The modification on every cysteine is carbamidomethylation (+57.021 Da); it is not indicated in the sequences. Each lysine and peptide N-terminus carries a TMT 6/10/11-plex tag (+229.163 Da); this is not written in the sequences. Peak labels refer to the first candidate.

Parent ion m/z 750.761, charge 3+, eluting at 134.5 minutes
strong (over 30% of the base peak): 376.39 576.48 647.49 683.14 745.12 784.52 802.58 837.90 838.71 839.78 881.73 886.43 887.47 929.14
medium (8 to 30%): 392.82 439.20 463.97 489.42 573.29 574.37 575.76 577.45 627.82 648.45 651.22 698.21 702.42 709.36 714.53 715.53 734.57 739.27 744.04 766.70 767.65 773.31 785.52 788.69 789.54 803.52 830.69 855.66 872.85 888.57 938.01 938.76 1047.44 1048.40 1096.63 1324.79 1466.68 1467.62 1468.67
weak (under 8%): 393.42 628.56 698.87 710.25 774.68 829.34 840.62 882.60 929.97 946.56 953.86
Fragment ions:
m/z 376.39: y1
m/z 489.42: y2
m/z 576.48: y3
m/z 647.49: y4
m/z 784.52: y5
m/z 392.82: y5^2
m/z 855.66: y6
m/z 463.97: y7^2
m/z 683.14: y11^2
m/z 953.86: y16^2
m/z 573.29: b3
m/z 702.42: b4
m/z 773.31: b5
m/z 886.43: b6
m/z 1096.63: b8
m/z 1324.79: b10
m/z 698.87: b11^2
m/z 1466.68: b12
m/z 802.58: b13^2
m/z 837.90: b14^2
m/z 881.73: b15^2
m/z 938.01: b16^2
m/z 830.69: y14-H2O^2
m/z 929.14: b16-H2O^2
m/z 745.12: prec-H2O^3
m/z 574.37: b3 13C
m/z 577.45: y3 13C
m/z 648.45: y4 13C
m/z 785.52: y5 13C
m/z 887.47: b6 13C
m/z 1467.62: b12 13C
Possible sequences:
1. DLDEALPLLDAAHASLK: very strong, 99%
Chemical formula: C95[13C]8H170N22[15N]2O31; Calculated monoisotopic mass: 2249.2673 Da; Matched intensity: 67%; Bonds covered: 13 of 16; Protein's organism: Sparus aurata; Order not shown by the fragments: L2-D3, P7-L8, L9-D10

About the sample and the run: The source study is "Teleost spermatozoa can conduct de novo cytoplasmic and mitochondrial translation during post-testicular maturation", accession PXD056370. The biological material was derived from Sparus aurata. Proteolytic enzyme: trypsin. The data were collected using CID fragmentation. Fragment tolerance: 0.5 m/z.